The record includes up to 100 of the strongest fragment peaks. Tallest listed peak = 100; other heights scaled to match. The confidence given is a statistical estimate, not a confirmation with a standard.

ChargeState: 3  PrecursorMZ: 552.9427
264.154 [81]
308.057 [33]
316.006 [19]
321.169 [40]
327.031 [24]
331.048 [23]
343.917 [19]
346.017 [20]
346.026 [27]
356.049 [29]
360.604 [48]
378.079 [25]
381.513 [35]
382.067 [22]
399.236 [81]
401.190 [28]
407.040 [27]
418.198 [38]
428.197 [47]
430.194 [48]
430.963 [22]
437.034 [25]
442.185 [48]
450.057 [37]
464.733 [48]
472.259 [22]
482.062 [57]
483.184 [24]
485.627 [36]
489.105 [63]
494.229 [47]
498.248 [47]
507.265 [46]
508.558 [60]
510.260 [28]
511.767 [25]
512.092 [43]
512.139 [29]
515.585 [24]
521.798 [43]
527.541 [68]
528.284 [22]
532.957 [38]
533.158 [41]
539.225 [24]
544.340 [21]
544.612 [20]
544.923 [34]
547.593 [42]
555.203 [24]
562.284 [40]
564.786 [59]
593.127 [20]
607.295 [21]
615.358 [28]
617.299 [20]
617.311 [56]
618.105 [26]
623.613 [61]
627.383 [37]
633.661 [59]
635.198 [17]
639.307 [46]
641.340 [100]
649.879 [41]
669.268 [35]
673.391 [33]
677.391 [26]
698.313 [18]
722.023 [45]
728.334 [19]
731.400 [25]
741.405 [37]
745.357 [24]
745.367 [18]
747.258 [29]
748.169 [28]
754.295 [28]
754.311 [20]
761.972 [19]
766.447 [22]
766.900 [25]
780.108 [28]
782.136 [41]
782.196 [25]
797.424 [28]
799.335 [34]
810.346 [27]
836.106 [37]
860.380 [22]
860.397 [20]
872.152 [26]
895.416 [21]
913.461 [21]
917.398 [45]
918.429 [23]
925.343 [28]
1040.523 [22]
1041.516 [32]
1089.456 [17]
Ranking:
1. REIQNVGDQAQENR, probability 99%
Share of listed intensity explained: 17%
Cleavages seen: 8 of 13
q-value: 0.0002
Protein: Polymeric immunoglobulin receptor (Pigr, O70570)
Organism: Mus musculus
Fragment matches: y3 = 418.198 | y5 = 617.299 | y6 = 745.357 | y7 = 860.380 | y8 = 917.398 | b3 = 399.236 | b4²⁺ = 264.154 | b5 = 641.340 | b5²⁺ = 321.169 | b7 = 797.424 | b9 = 1040.523 | y6-NH3 = 728.334 | b4-NH3 = 510.260 | b8-NH3 = 895.416

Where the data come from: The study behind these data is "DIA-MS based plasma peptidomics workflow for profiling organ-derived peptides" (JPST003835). The sample under study is from Mus musculus. The study builds a DIA-MS peptidomics workflow for mouse plasma, using organ-derived peptides to make empirical spectral libraries. Peptide extracts from plasma and eleven organs were acquired by DDA and DIA, used to build libraries, and then applied to plasma DIA data. The sample: material: liver; extract: endogenous peptide extract. The peptides under study were measured in the absence of a protease digestion step. Acquisition instrument: timsTOF HT.